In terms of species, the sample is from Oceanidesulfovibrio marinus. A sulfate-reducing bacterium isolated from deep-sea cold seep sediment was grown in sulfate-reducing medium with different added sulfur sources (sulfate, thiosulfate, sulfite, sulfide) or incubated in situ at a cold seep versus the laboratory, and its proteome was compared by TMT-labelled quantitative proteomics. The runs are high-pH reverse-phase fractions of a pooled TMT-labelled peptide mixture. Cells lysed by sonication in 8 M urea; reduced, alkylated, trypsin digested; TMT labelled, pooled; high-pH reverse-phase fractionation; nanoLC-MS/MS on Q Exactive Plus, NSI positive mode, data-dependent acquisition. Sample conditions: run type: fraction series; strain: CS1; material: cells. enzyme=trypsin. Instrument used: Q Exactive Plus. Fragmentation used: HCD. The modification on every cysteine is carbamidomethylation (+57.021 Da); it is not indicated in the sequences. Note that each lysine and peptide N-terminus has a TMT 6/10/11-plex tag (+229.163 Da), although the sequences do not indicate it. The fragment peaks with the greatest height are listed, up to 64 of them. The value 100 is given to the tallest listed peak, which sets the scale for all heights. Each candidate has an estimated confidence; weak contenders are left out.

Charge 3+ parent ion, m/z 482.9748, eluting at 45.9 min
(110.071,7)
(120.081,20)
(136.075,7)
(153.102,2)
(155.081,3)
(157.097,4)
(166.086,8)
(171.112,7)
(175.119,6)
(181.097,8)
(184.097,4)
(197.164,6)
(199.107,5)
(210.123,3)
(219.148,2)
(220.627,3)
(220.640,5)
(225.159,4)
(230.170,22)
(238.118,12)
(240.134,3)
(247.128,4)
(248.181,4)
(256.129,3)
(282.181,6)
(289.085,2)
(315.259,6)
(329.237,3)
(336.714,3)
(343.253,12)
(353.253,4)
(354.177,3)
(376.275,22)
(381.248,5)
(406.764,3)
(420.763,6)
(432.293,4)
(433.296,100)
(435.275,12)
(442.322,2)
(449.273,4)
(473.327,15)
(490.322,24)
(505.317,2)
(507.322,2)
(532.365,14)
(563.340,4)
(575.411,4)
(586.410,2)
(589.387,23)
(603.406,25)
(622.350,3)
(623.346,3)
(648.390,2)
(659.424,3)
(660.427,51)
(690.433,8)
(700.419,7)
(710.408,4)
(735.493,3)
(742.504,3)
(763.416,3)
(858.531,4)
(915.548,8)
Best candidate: IFLGPTGVGK (near certain)
Molecular formula: C63[13C]8H117N13[15N]2O16; Intensity explained: 69%; Bonds covered: 9 of 9; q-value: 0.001; Protein match: Chaperone protein ClpB (clpB, A0ABX6NDD3); Residues: 614-623; Protein's organism: Oceanidesulfovibrio marinus
Annotated peaks:
- immonium F, 120.081
- internal GP, 155.081
- internal GV, 157.097
- internal LG, 171.112
- internal PT-18, 181.097
- internal PT, 199.107
- intact tag, 230.170
- internal GPT-18, 238.118
- internal GPT, 256.129
- a1, 315.259
- y5-18^2, 336.714
- b1, 343.253
- y1, 376.275
- y2, 433.296
- b2, 490.322
- y3, 532.365
- a3, 575.411
- y4, 589.387
- b3, 603.406
- b4, 660.427
- y5, 690.433
- b6, 858.531
- b7, 915.548